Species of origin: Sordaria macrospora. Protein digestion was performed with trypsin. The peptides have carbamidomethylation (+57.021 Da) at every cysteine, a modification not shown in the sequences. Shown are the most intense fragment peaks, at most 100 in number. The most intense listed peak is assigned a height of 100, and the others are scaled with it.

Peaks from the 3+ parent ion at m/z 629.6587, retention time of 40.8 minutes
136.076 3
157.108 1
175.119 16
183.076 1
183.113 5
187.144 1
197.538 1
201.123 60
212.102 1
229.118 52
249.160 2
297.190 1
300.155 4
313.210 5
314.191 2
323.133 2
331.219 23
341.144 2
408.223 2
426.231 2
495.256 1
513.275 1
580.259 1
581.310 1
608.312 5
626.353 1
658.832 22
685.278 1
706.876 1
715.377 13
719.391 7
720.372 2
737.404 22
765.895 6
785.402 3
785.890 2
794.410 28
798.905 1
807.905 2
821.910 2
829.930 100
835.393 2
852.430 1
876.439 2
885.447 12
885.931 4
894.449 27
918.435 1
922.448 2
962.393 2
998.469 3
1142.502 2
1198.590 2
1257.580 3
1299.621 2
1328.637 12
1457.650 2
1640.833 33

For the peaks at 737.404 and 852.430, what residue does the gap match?
The step is 115.026; aspartate (D) has residue mass 115.027 and matches it.

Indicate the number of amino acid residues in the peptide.
The peptide has 16 residues.

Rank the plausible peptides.
VEAGTITSLYDKYDRR - 0.99

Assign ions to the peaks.
136.076 → immonium Y
157.108 → y1-H2O
175.119 → y1
201.123 → a2
229.118 → b2
300.155 → b3
313.210 → y2-H2O
314.191 → y2-NH3
331.219 → y2
608.312 → y9 2+
658.832 → y10 2+
715.377 → y11 2+
719.391 → y5-H2O
720.372 → y5-NH3
737.404 → y5
765.895 → y12 2+
785.402 → y13-H2O 2+
785.890 → y13-NH3 2+
794.410 → y13 2+
829.930 → y14 2+
852.430 → y6
885.447 → y15-H2O 2+
885.931 → y15-NH3 2+
894.449 → y15 2+
998.469 → y7-NH3
1198.590 → y9-NH3
1299.621 → y10-NH3
1640.833 → y14-H2O

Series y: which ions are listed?
y1, y2, y5, y6, y9, y10, y11, y12, y13, y14 and y15.

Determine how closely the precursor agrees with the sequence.
The m/z should be 629.6584 in theory, so the error is +0.5 ppm.